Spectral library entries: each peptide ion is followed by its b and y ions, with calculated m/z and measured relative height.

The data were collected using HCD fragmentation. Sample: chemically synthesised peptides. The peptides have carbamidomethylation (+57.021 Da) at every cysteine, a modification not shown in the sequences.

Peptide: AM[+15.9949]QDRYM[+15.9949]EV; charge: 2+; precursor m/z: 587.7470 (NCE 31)
<pre>
| 118.086 | 115 | = y1
| 219.080 | 402 | = b2
| 247.129 | 61 | = y2
| 309.637 | 31 | = b5^2
| 347.138 | 71 | = b3
| 391.169 | 128 | = b6^2
| 394.164 | 90 | = y3
| 462.165 | 35 | = b4
| 464.686 | 248 | = b7^2
| 478.711 | 13 | = y7^2
| 529.208 | 144 | = b8^2
| 552.228 | 52 | = y8^2
| 557.228 | 27 | = y4
| 618.266 | 227 | = b5
| 713.329 | 127 | = y5
| 781.330 | 214 | = b6
| 828.356 | 317 | = y6
| 928.365 | 292 | = b7
| 956.414 | 999 | = y7
| 1057.408 | 96 | = b8
| 1103.450 | 15 | = y8
</pre>

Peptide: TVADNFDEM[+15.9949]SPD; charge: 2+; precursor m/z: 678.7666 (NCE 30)
<pre>
| 134.045 | 42 | = y1
| 201.123 | 194 | = b2
| 231.098 | 999 | = y2
| 318.130 | 203 | = y3
| 387.187 | 30 | = b4
| 465.165 | 36 | = y4
| 501.230 | 24 | = b5
| 648.299 | 31 | = b6
| 892.368 | 36 | = b8
</pre>

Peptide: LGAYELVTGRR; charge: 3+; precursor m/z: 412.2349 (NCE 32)
<pre>
| 171.113 | 118 | = b2
| 175.119 | 160 | = y1
| 242.150 | 26 | = b3
| 294.682 | 22 | = y5^2
| 351.224 | 137 | = y6^2
| 388.242 | 11 | = y3
| 415.746 | 89 | = y7^2
| 489.289 | 40 | = y4
| 497.277 | 167 | = y8^2
| 532.796 | 235 | = y9^2
| 534.256 | 12 | = b5
| 561.307 | 999 | = y10^2
| 588.358 | 34 | = y5
| 701.442 | 31 | = y6
| 830.484 | 23 | = y7
</pre>

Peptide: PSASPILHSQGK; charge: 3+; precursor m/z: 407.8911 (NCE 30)
<pre>
| 147.113 | 865 | = y1
| 185.092 | 577 | = b2
| 204.134 | 148 | = y2
| 278.646 | 393 | = y5^2
| 343.161 | 422 | = b4
| 419.225 | 694 | = y4
| 440.256 | 999 | = y8^2
| 483.772 | 646 | = y9^2
| 519.291 | 175 | = y10^2
| 538.280 | 181 | = b11^2
| 553.298 | 360 | = b6
| 556.284 | 997 | = y5
| 562.807 | 493 | = y11^2
| 669.368 | 704 | = y6
| 782.452 | 164 | = y7
| 879.505 | 711 | = y8
| 966.537 | 225 | = y9
</pre>

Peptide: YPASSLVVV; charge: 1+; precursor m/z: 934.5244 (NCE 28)
<pre>
| 217.155 | 27 | = y2
| 261.123 | 95 | = b2
| 316.223 | 15 | = y3
| 332.160 | 124 | = b3
| 419.193 | 185 | = b4
| 506.225 | 136 | = b5
| 619.309 | 624 | = b6
| 718.377 | 999 | = b7
| 771.461 | 56 | = y8
| 817.445 | 494 | = b8
</pre>

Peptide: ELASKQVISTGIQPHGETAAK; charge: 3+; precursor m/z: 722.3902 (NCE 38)
<pre>
| 147.113 | 284 | = y1
| 218.150 | 134 | = y2
| 243.134 | 250 | = b2
| 289.187 | 77 | = y3
| 314.171 | 88 | = b3
| 357.182 | 165 | = y7^2
| 390.235 | 114 | = y4
| 401.203 | 25 | = b4
| 405.709 | 171 | = y8^2
| 435.258 | 17 | = b8^2
| 519.277 | 48 | = y5
| 529.298 | 24 | = b5
| 576.299 | 476 | = y6
| 605.315 | 20 | = y12^2
| 648.831 | 20 | = y13^2
| 657.357 | 135 | = b6
| 713.358 | 316 | = y7
| 756.425 | 150 | = b7
| 810.410 | 999 | = y8
| 869.509 | 65 | = b8
| 938.469 | 59 | = y9
| 1051.553 | 46 | = y10
| 1108.575 | 99 | = y11
| 1114.610 | 62 | = b11
| 1209.622 | 59 | = y12
| 1296.654 | 126 | = y13
| 1409.738 | 27 | = y14
</pre>

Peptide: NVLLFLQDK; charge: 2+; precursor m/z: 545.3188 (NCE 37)
<pre>
| 147.113 | 103 | = y1
| 214.119 | 999 | = b2
| 262.140 | 324 | = y2
| 325.679 | 4 | = y5^2
| 327.203 | 399 | = b3
| 390.198 | 417 | = y3
| 440.287 | 21 | = b4
| 503.282 | 595 | = y4
| 650.351 | 630 | = y5
| 763.435 | 453 | = y6
| 876.519 | 509 | = y7
| 975.587 | 8 | = y8
</pre>

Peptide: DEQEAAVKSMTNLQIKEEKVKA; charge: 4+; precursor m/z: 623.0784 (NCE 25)
<pre>
| 218.150 | 59 | = y2
| 245.077 | 294 | = b2
| 373.135 | 46 | = b3
| 502.178 | 30 | = b4
| 582.998 | 105 | = y15^3
| 616.020 | 45 | = y16^3
| 639.699 | 92 | = y17^3
| 650.385 | 45 | = y11^2
| 663.378 | 236 | = y18^3
| 700.909 | 100 | = y12^2
| 706.393 | 575 | = y19^3
| 749.079 | 999 | = y20^3
| 792.093 | 45 | = y21^3
| 800.753 | 55 | = b21^3
| 809.945 | 89 | = y14^2
</pre>

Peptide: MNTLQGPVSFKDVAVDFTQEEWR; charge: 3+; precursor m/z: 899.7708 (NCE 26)
<pre>
| 246.091 | 340 | = b2
| 347.138 | 551 | = b3
| 361.198 | 183 | = y2
| 588.281 | 138 | = b5
| 747.342 | 299 | = y5
| 811.894 | 113 | = y13^2
| 841.424 | 116 | = b8
| 848.390 | 431 | = y6
| 885.428 | 206 | = y14^2
| 928.944 | 316 | = y15^2
| 995.458 | 424 | = y7
| 1027.005 | 293 | = y17^2
| 1055.516 | 999 | = y18^2
| 1075.524 | 118 | = b10
| 1110.485 | 948 | = y8
| 1119.545 | 507 | = y19^2
| 1176.087 | 289 | = y20^2
| 1209.553 | 362 | = y9
| 1226.611 | 415 | = y21^2
| 1280.591 | 490 | = y10
| 1283.632 | 190 | = y22^2
| 1318.646 | 125 | = b12
</pre>

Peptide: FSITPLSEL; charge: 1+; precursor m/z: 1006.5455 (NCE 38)
<pre>
| 132.102 | 99 | = y1
| 235.108 | 999 | = b2
| 261.145 | 163 | = y2
| 348.177 | 451 | = y3
| 449.239 | 388 | = b4
| 461.261 | 115 | = y4
| 546.292 | 111 | = b5
| 558.313 | 894 | = y5
| 659.361 | 72 | = y6
</pre>

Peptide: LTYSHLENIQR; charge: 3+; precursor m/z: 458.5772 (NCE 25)
<pre>
| 175.119 | 26 | = y1
| 215.139 | 132 | = b2
| 303.178 | 34 | = y2
| 416.262 | 19 | = y3
| 455.249 | 274 | = y7^2
| 498.765 | 235 | = y8^2
| 530.305 | 59 | = y4
| 580.296 | 932 | = y9^2
| 602.293 | 28 | = b5
| 630.820 | 999 | = y10^2
| 659.347 | 126 | = y5
| 772.431 | 116 | = y6
| 909.490 | 34 | = y7
| 958.463 | 10 | = b8
| 996.522 | 44 | = y8
</pre>

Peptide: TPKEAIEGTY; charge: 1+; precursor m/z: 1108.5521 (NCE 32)
<pre>
| 199.108 | 140 | = b2
| 327.203 | 283 | = b3
| 456.245 | 543 | = b4
| 527.282 | 881 | = b5
| 640.366 | 999 | = b6
| 769.409 | 639 | = b7
| 826.430 | 297 | = b8
| 910.452 | 215 | = y8
| 927.478 | 307 | = b9
| 1007.504 | 86 | = y9
</pre>